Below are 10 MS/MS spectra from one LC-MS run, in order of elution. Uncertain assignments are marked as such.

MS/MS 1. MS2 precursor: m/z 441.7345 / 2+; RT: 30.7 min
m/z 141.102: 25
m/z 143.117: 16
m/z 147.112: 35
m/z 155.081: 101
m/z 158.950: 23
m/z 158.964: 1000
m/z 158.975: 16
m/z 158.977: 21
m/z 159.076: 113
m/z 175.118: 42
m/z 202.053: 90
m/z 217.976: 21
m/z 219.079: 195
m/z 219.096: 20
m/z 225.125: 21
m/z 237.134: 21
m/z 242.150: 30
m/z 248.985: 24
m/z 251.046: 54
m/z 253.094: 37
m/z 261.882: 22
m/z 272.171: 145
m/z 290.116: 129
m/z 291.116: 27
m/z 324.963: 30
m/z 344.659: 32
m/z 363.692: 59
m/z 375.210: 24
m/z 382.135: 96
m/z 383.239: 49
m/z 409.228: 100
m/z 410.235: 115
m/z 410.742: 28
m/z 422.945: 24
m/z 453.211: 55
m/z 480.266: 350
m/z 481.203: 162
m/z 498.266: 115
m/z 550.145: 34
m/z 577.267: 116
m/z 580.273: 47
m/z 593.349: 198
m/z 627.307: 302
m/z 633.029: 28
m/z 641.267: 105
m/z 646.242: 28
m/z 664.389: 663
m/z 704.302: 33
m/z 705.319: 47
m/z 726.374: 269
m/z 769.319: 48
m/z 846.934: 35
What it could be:
1. AM[+15.9949]AIAHPR, probability 50%
2. AM[+15.9949]ALAHPR, probability 50%
These differ only by I and L, which have the same mass.
Matched peaks under the best match: b2-CH4SO (155.081), y1 (175.118), b2 (219.079), y2 (272.171), b3 (290.116), y3 (409.228), y4 (480.266), y5 (593.349), y6 (664.389)

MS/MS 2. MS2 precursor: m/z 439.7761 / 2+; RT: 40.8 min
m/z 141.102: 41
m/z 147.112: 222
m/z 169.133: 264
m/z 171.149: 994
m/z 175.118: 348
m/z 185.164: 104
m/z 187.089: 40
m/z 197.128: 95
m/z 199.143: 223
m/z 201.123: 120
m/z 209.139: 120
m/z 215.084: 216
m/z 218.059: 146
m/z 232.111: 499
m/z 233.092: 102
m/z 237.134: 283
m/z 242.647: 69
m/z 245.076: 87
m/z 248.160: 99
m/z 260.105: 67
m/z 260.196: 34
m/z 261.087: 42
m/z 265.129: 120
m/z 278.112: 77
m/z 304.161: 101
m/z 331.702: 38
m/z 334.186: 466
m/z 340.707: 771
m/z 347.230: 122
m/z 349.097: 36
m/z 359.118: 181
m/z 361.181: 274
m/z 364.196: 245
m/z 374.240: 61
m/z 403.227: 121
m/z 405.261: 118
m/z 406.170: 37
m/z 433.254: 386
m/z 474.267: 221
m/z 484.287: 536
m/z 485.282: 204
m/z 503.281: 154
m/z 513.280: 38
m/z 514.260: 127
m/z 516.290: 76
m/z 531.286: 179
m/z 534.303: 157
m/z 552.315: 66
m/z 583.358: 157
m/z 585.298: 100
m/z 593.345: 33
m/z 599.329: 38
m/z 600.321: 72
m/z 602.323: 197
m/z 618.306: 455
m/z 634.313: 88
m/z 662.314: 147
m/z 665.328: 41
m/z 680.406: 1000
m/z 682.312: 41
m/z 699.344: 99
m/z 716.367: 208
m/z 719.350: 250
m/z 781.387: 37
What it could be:
1. VVPVHVTK, probability 99%
Intensity explained: 43%
Bonds covered: 6 of 7
Matched peaks: y1 (147.112), a2 (171.149), b2 (199.143), y4^2 (242.647), y2 (248.160), y6-H2O^2 (331.702), int(PVH) (334.186), y6^2 (340.707), y3 (347.230), int(VPVH) (433.254), y4 (484.287), int(PVHVT) (534.303), y5 (583.358), y6 (680.406)
Likely interfering peptide: C[+57.0215]GMQVER (2+), giving y1 (175.118), b2 (218.059), y2 (304.161), b3 (349.097), y3 (403.227), y4 (531.286), y6 (719.350)

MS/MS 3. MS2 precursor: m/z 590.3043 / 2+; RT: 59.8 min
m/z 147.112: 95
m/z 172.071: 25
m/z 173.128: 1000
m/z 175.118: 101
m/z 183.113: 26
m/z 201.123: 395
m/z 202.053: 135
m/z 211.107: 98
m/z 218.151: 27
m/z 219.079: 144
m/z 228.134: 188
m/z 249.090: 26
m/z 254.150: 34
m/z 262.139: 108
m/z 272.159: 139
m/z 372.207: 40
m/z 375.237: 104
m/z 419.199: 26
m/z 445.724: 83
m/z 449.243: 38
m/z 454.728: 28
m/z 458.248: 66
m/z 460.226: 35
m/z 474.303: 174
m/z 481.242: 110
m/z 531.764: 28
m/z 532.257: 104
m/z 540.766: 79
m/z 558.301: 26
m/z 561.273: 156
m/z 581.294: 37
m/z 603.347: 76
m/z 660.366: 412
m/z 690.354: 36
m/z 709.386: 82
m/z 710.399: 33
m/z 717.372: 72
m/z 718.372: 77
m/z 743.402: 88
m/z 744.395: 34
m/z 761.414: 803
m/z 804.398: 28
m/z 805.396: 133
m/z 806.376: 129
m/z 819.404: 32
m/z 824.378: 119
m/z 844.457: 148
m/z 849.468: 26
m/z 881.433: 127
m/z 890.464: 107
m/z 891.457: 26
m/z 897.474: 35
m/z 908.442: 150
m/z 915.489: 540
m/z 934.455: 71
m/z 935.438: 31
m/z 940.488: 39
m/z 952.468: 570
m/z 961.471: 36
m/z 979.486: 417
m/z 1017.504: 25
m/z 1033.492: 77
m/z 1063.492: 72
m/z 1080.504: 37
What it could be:
1. TVAM[+15.9949]TGEVSLR, probability 99%
Intensity explained: 60%
Bonds covered: 8 of 10
From protein: Lon protease (lon, Q6MH16)
Organism: Bdellovibrio bacteriovorus
Matched peaks: a2 (173.128), y1 (175.118), b2-H2O (183.113), b2 (201.123), int(AM[+15.9949]) (219.079), int(M[+15.9949]T) (249.090), b3-H2O (254.150), b3 (272.159), y7-H2O^2 (372.207), y3 (375.237), b4 (419.199), y8-H2O^2 (445.724), y8^2 (454.728), y4 (474.303), y9-H2O^2 (481.242), precursor-H2O^2 (581.294), y5 (603.347), y6 (660.366), y7-H2O (743.402), y7-NH3 (744.395), y7 (761.414), y8 (908.442), y9-CH4SO (915.489), y9-H2O (961.471), y9 (979.486)

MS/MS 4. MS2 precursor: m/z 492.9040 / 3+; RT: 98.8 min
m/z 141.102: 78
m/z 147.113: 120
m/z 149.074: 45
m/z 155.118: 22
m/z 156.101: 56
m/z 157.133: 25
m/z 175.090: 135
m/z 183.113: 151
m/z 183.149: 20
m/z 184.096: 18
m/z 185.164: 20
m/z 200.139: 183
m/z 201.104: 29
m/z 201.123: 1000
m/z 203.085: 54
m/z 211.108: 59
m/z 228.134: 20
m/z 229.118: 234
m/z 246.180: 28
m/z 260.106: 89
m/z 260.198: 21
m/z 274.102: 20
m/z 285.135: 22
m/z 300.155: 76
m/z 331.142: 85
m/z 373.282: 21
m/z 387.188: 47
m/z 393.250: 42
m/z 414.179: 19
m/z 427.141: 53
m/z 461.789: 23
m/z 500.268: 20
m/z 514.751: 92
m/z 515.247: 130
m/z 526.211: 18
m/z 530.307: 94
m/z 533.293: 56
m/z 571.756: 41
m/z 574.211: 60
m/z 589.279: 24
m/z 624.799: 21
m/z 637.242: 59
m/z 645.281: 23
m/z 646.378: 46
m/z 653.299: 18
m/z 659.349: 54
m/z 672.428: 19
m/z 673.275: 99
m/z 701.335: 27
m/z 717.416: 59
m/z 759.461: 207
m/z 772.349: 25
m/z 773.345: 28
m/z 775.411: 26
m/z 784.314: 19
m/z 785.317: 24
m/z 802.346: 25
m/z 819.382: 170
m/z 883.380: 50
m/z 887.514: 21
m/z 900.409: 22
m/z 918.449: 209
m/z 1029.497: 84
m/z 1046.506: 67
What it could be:
1. DLAMQVC[+57.0215]EHFVK, probability 99%
Intensity explained: 67%
Bonds covered: 10 of 11
From protein: 2-dehydro-3-deoxyphosphooctonate aldolase (kdsA, P61653)
Organism: Bdellovibrio bacteriovorus
Matched peaks: y1 (147.113), int(AM-CO) (175.090), int(QV-CO) (200.139), a2 (201.123), int(AM) (203.085), b2-H2O (211.108), int(QV) (228.134), b2 (229.118), y2 (246.180), int(MQ) (260.106), int(HF) (285.135), b3 (300.155), int(AMQ) (331.142), y3 (393.250), int(EHF) (414.179), int(C[+57.0215]EH) (427.141), y8-H2O^2 (514.751), y8-NH3^2 (515.247), int(VC[+57.0215]EH) (526.211), y4 (530.307), int(C[+57.0215]EHF) (574.211), y9^2 (589.279), y10^2 (624.799), y5 (659.349), y6-NH3 (802.346), y6 (819.382), y7 (918.449), y8 (1046.506)

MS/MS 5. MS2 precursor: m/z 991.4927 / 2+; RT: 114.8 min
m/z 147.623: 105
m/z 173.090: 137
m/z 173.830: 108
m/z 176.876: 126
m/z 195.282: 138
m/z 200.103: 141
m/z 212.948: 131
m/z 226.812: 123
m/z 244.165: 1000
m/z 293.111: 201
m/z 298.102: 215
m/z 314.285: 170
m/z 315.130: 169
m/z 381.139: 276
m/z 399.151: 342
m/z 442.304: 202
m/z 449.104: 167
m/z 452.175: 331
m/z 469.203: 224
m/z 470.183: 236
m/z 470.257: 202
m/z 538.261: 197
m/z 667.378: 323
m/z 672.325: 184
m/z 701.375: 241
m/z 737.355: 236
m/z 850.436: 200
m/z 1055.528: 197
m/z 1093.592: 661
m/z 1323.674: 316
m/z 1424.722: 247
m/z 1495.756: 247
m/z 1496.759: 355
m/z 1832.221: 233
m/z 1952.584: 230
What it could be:
1. QADTAATTEPTEVFYLPK, probability 90%
Intensity explained: 54%
Bonds covered: 8 of 17
From protein: Transcriptional regulator (B9G79_06340, A0A1Z3N6U6)
Organism: Bdellovibrio bacteriovorus
Matched peaks: int(TA) (173.090), b2 (200.103), y2 (244.165), b3-NH3 (298.102), b3 (315.130), b4-NH3 (399.151), b5-H2O (469.203), b5-NH3 (470.183), y5 (667.378), y9 (1093.592), y11 (1323.674), y12 (1424.722), y13 (1495.756), y13 13C (1496.759)

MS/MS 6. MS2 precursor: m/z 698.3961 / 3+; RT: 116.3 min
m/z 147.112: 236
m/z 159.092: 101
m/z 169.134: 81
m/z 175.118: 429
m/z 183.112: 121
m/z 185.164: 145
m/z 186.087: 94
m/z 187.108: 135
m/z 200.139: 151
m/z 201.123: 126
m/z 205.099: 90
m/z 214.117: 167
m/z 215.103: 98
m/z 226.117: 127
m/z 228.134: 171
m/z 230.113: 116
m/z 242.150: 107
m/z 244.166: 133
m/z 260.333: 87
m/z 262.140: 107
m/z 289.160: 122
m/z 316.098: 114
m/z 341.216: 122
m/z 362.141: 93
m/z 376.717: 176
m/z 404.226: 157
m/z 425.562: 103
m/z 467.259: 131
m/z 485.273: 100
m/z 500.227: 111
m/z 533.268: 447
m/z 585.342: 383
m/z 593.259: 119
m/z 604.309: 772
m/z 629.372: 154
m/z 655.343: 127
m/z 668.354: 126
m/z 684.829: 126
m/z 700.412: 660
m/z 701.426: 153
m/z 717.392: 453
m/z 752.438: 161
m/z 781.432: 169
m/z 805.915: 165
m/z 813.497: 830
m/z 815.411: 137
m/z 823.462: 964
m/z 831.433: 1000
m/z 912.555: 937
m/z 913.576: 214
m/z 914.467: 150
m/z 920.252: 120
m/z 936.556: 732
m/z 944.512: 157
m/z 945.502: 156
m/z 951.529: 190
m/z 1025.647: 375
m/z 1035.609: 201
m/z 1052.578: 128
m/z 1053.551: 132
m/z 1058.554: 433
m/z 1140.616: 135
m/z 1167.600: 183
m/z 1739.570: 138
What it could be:
1. KVINPAEAIVNLNLAEQTR, probability 99%
Intensity explained: 46%
Bonds covered: 11 of 18
From protein: RNA polymerase sigma factor SigA (sigA, A0A150WRT7)
Organism: Bdellovibrio bacteriovorus
Matched peaks: y1 (175.118), int(IN-CO) (200.139), int(VN) (214.117), int(IN) (228.134), int(QT) (230.113), int(LNL) (341.216), b7^2 (376.717), y3 (404.226), y4 (533.268), y5 (604.309), y6 (717.392), b7 (752.438), b8 (823.462), y7 (831.433), b9 (936.556), y8 (944.512), b18-NH3^2 (951.529), b10 (1035.609), y9 (1058.554), y10-NH3 (1140.616)
Likely interfering peptide: AATQLVIAQVLNR (2+), giving y2 (289.160), b5 (485.273), y5 (629.372), y6 (700.412), y7 (813.497), y9 (1025.647)

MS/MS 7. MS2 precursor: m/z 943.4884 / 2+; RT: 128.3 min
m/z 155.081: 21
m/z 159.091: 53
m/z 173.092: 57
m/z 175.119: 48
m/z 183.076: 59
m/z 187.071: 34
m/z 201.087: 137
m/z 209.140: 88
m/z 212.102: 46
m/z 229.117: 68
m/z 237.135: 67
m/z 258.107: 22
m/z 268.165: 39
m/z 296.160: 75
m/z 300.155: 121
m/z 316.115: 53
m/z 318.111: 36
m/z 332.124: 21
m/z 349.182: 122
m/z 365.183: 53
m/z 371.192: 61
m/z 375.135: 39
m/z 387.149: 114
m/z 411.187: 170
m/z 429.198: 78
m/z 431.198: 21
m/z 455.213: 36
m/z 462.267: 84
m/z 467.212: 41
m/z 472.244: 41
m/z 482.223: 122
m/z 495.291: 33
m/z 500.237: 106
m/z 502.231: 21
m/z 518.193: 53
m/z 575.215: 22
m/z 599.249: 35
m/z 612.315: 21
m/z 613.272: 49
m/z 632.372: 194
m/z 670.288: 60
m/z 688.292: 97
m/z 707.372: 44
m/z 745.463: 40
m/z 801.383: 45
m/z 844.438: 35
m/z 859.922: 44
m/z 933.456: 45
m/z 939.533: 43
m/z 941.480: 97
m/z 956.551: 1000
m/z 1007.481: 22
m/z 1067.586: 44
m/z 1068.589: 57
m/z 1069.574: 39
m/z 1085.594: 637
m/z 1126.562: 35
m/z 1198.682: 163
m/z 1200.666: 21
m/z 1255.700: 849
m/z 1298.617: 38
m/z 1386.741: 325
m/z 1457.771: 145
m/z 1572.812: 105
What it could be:
1. EALDAMGIEPNIGLISSR, probability 99%
Intensity explained: 81%
Bonds covered: 13 of 17
From protein: RNA polymerase sigma factor (B9G79_02865, A0A1Z3N533)
Organism: Bdellovibrio bacteriovorus
Matched peaks: a2 (173.092), y1 (175.119), b2-H2O (183.076), int(DA) (187.071), b2 (201.087), int(PN) (212.102), int(LD) (229.117), b3-H2O (296.160), int(ALD) (300.155), int(DAM) (318.111), y3 (349.182), int(ALDA) (371.192), int(DAMG) (375.135), b4-H2O (411.187), b4 (429.198), int(LDAM) (431.198), y4 (462.267), b5-H2O (482.223), int(PNIGL) (495.291), b5 (500.237), b6-H2O (613.272), y6 (632.372), b7-H2O (670.288), b7 (688.292), y7 (745.463), b8 (801.383), y9-NH3 (939.533), y9 (956.551), y10-H2O (1067.586), y10-H2O 13C (1068.589), y10 (1085.594), y11 (1198.682), y12 (1255.700), y13 (1386.741), y14 (1457.771), y15 (1572.812)

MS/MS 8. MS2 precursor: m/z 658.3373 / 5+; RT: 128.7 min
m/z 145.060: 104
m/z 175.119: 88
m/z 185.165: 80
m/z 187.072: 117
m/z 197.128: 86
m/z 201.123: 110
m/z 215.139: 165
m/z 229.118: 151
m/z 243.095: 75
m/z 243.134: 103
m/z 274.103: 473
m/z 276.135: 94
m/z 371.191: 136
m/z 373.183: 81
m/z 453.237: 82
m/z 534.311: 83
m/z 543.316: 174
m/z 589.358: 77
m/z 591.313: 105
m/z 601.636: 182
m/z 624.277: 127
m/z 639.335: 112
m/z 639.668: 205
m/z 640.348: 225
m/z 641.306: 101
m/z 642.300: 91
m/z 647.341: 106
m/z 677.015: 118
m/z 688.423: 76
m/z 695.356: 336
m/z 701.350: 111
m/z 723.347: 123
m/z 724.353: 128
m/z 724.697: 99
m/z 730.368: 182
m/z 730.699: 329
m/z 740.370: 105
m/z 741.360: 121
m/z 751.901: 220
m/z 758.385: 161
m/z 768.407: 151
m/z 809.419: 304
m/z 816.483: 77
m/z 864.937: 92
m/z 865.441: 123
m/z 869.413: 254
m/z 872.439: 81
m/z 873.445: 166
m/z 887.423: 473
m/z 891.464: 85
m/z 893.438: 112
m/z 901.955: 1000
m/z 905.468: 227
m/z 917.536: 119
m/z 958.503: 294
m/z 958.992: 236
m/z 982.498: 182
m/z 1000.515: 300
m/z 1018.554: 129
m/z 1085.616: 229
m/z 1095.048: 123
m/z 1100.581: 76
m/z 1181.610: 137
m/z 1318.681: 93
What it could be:
1. QPFQGTVELVSGEIGQDIAHYLHQSHQIR, probability 99%
Intensity explained: 78%
Bonds covered: 19 of 28
From protein: Heat-shock protein Hsp33 (B9G79_12500, A0A1Z3NA44)
Organism: Bdellovibrio bacteriovorus
Matched peaks: int(SG) (145.060), y1 (175.119), int(GE) (187.072), int(TV) (201.123), int(EL-CO) (215.139), int(VE) (229.118), int(EL) (243.134), int(SGE) (274.103), int(FQ) (276.135), b3 (373.183), y7^2 (453.237), y9^2 (591.313), y15^3 (601.636), y16^3 (639.335), y16^3 13C (639.668), y5 (640.348), b6-H2O (641.306), b6-NH3 (642.300), y11^2 (695.356), y18^3 (701.350), y19^3 (730.368), y19^3 13C (730.699), b7-H2O (740.370), b7-NH3 (741.360), y12^2 (751.901), b7 (758.385), y6 (768.407), y13^2 (809.419), y14-NH3^2 (864.937), y14-NH3^2 13C (865.441), b8-H2O (869.413), y14^2 (873.445), b8 (887.423), y15-NH3^2 (893.438), y15^2 (901.955), y7 (905.468), y16^2 (958.503), b9-H2O (982.498), b9 (1000.515), y8 (1018.554), y19^2 (1095.048), y9 (1181.610), y10 (1318.681)

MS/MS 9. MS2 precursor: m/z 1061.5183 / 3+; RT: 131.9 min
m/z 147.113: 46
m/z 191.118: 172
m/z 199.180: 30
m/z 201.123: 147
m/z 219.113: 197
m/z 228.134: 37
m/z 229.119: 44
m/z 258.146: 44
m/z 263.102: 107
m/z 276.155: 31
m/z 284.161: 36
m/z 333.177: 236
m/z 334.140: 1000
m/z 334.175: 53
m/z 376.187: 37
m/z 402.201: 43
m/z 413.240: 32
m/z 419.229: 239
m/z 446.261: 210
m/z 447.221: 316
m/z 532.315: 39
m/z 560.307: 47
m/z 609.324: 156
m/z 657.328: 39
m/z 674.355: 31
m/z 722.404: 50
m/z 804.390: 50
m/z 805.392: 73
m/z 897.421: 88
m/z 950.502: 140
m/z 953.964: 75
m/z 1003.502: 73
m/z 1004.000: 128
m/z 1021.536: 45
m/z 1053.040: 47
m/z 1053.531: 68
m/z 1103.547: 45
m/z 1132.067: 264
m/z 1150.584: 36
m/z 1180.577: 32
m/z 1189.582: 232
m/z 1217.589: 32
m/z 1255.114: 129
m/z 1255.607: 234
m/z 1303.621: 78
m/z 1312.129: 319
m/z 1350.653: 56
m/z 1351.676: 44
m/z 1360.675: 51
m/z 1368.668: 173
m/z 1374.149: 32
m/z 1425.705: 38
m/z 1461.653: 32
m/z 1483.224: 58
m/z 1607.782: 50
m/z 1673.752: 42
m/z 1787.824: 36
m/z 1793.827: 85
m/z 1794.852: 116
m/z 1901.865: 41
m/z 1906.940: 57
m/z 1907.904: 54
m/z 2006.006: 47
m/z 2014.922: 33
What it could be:
1. AFDIINMDGTVVIGEGERDEAPMLYIGEK, probability 99%
Intensity explained: 87%
Bonds covered: 22 of 28
From protein: Fructose-1,6-bisphosphatase (B9G79_09485, A0A1Z3N8K7)
Organism: Bdellovibrio bacteriovorus
Matched peaks: y1 (147.113), a2 (191.118), int(TV) (201.123), b2 (219.113), int(IN) (228.134), int(DI) (229.119), y2-H2O (258.146), int(FD) (263.102), y2 (276.155), y3 (333.177), b3 (334.140), int(YIG) (334.175), int(FDI) (376.187), a4 (419.229), y4 (446.261), b4 (447.221), a5 (532.315), b5 (560.307), y5 (609.324), b6-NH3 (657.328), b6 (674.355), y6 (722.404), y14^2 (804.390), b7 (805.392), y16^2 (897.421), y8 (950.502), y17^2 (953.964), y18^2 (1003.502), y18^2 13C (1004.000), y9 (1021.536), y19^2 (1053.040), y20^2 (1103.547), y21^2 (1132.067), y10 (1150.584), y22-H2O^2 (1180.577), y22^2 (1189.582), y23^2 (1255.114), y23^2 13C (1255.607), y24-NH3^2 (1303.621), y24^2 (1312.129), y25^2 (1368.668), b26^2 (1425.705), y14 (1607.782), y16 (1793.827), y17 (1906.940), y18 (2006.006)

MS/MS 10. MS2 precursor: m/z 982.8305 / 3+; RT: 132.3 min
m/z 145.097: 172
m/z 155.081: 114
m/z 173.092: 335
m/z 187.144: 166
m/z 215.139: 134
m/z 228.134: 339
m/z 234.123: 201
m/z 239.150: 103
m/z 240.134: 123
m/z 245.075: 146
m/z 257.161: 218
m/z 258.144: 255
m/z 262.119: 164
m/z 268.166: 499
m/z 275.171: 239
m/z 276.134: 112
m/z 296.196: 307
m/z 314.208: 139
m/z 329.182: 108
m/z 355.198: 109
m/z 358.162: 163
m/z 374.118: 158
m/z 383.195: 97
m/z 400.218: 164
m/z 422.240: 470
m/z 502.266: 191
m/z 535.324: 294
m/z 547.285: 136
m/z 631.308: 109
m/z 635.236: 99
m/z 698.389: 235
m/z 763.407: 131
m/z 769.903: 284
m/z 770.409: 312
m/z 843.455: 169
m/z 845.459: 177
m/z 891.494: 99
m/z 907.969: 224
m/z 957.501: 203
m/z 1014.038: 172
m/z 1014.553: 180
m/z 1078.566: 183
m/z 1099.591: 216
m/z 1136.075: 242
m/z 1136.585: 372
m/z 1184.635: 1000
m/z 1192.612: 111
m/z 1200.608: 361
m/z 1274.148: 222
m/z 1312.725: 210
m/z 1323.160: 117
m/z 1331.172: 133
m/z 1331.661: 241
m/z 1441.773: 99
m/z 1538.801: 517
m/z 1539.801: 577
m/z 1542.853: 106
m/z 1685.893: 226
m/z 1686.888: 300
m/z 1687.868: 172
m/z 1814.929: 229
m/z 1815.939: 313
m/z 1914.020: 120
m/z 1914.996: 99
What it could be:
1. ATLNFEDELVEGSTQKPELFYLFQK, probability 99%
Intensity explained: 70%
Bonds covered: 17 of 24
From protein: Uncharacterized protein (B9G79_14335, A0A1Z3NB28)
Organism: Bdellovibrio bacteriovorus
Matched peaks: a2 (145.097), b2-H2O (155.081), b2 (173.092), int(TL-CO) (187.144), int(TL) (215.139), int(LN) (228.134), int(NF-CO) (234.123), int(ED) (245.075), y2-H2O (257.161), y2-NH3 (258.144), int(NF) (262.119), y4^2 (268.166), y2 (275.171), int(FQ) (276.134), int(TLN) (329.182), int(KPE) (355.198), int(DEL) (358.162), int(EDE) (374.118), b4-NH3 (383.195), b4 (400.218), y3 (422.240), y4 (535.324), b5 (547.285), y5 (698.389), int(PELFYL) (763.407), y14^2 (843.455), y6 (845.459), y15^2 (907.969), y16^2 (957.501), y17^2 (1014.038), y18^2 (1078.566), y19^2 (1136.075), y19^2 13C (1136.585), y9 (1184.635), y20^2 (1200.608), y21^2 (1274.148), y10 (1312.725), y22^2 (1331.172), y14 (1685.893), y14 13C (1686.888), y15 (1814.929), y15 13C (1815.939), y16 (1914.020)

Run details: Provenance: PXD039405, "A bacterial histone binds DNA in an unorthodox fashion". Proteins were subjected to digestion with trypsin. Which fragmentation method? HCD.